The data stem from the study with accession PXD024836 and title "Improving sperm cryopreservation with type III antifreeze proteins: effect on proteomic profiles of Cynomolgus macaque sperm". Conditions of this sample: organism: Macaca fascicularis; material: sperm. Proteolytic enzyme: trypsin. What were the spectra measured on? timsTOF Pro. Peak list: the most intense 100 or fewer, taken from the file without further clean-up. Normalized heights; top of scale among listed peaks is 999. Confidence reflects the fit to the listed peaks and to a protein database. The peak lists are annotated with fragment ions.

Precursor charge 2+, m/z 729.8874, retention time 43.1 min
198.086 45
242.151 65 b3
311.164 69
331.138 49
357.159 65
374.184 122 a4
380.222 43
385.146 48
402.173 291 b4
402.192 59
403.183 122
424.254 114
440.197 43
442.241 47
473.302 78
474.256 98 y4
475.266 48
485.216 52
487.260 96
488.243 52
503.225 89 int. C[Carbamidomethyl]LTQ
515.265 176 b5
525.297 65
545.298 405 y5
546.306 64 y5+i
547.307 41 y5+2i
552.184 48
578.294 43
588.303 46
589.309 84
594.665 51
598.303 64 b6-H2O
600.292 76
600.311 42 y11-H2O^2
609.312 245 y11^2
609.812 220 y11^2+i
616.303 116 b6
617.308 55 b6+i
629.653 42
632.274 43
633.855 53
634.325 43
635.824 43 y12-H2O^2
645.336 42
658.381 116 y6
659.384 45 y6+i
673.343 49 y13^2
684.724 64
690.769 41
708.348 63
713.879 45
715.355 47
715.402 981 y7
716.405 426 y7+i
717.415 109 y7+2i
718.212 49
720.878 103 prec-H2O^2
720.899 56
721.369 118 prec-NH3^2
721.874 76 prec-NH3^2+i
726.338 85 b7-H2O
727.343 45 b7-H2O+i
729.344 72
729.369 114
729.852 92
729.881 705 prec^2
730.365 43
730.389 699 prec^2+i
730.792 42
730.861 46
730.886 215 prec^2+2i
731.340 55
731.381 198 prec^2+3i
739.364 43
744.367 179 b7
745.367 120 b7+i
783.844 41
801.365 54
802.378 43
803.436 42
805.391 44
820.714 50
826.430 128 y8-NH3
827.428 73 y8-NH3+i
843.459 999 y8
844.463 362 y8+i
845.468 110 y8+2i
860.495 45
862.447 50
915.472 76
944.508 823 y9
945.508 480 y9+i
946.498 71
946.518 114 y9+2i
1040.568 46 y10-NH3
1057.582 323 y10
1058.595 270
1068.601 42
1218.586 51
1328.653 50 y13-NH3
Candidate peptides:
#1 LGAC[Carbamidomethyl]LTQGLAEVAR [near certain, 99%]
Chemical formula: C61H107N19O20S; Precursor error: -4.0 ppm; Backbone bonds with an ion: 9 of 13; Cleavage: one end was not made by the enzyme